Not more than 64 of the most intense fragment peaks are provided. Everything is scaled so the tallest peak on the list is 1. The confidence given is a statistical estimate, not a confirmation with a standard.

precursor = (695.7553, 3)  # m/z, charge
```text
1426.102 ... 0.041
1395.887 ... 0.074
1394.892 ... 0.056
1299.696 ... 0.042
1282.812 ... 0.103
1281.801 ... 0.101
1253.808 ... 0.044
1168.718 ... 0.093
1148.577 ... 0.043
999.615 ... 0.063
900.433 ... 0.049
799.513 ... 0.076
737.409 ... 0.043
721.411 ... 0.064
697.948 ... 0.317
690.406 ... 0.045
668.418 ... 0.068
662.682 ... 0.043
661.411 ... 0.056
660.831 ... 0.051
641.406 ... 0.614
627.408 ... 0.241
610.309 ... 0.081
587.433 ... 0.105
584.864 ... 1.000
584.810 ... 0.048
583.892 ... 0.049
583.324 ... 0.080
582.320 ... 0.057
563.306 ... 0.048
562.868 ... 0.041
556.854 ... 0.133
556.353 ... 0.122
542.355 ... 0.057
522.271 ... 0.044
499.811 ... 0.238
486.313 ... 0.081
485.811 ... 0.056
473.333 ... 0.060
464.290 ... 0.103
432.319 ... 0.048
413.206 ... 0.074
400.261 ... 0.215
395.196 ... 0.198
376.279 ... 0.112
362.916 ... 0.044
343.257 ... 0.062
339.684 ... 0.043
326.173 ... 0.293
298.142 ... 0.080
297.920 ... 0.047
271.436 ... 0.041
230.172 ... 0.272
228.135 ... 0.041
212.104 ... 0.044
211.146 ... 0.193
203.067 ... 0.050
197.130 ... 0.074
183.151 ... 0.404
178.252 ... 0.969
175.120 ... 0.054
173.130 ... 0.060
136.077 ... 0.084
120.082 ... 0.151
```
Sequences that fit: {"[TMT6plex]-K[TMT6plex]PDQAIGIIPIDSIF": 0.99}
Calculated mass: 2084.2287 Da | Precursor error: +7.4 ppm | Matched intensity: 50% | Cleavages seen: 8 of 14 | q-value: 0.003 | Protein: DNA-directed RNA polymerase subunit alpha (rpoA, B8G1Z4) | Order not shown by the fragments: P2-D3, P10-F15
Annotated peaks: {"b1": 587.433, "b3": 799.513, "b3 2+": 400.261, "b4 2+": 464.290, "b5 2+": 499.811, "b6 2+": 556.353, "b7": 1168.718, "b7 2+": 584.864, "b8": 1281.801, "b8 2+": 641.406, "b9": 1394.892, "b9 2+": 697.948, "a8": 1253.808, "int PID": 326.173, "int PIDS": 413.206, "imm F": 120.082, "intact tag": 230.172, "b6 2+ isotope": 556.854, "b8 isotope": 1282.812, "b9 isotope": 1395.887}

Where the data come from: The sample was taken from Desulfitobacterium hafniense DCB-2. The sample: strain: DCB-2; material: cells; extract: OFF-Gel peptide fraction; fraction: 01. enzyme=trypsin. The instrument in this experiment was Orbitrap Fusion Lumos; ions were fragmented by HCD.